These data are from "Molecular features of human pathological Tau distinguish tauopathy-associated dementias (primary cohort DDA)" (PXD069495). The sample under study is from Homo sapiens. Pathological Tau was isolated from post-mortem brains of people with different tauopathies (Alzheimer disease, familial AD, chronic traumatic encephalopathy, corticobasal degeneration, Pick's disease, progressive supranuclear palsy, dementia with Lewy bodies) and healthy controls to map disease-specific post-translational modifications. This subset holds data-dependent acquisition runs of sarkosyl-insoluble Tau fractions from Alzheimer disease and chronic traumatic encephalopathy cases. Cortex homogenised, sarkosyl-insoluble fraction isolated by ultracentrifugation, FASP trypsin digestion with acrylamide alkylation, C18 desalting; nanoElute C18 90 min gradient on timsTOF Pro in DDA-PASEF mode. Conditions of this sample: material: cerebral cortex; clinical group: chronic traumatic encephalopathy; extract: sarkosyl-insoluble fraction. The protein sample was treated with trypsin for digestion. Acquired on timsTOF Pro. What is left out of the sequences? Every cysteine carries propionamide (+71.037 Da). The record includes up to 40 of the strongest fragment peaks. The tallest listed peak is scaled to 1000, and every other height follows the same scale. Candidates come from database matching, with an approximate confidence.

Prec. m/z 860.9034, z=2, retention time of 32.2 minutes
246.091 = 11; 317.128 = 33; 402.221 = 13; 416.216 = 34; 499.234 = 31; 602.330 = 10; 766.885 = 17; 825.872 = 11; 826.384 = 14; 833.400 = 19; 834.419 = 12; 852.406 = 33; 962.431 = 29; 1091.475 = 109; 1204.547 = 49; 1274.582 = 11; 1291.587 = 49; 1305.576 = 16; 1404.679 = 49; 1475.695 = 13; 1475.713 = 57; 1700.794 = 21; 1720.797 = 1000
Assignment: ACALSIEESCRPGDK 99%
Calculated mass: 1719.7920 Da; Mass error: +0.1 ppm; Intensity explained: 93%; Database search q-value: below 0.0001
Peak annotations:
246.091 = 11 <b2+>; 317.128 = 33 <b3+>; 402.221 = 13 <none>; 416.216 = 34 <y4+>; 499.234 = 31 <b5-H2O+>; 602.330 = 10 <none>; 766.885 = 17 <none>; 825.872 = 11 <none>; 826.384 = 14 <none>; 833.400 = 19 <y7+>; 834.419 = 12 <none>; 852.406 = 33 <p-NH3++>; 962.431 = 29 <y8+>; 1091.475 = 109 <y9+>; 1204.547 = 49 <y10+>; 1274.582 = 11 <y11-NH3+>; 1291.587 = 49 <y11+>; 1305.576 = 16 <b11+>; 1404.679 = 49 <y12+>; 1475.695 = 13 <none>; 1475.713 = 57 <y13+>; 1700.794 = 21 <none>; 1720.797 = 1000 <p+>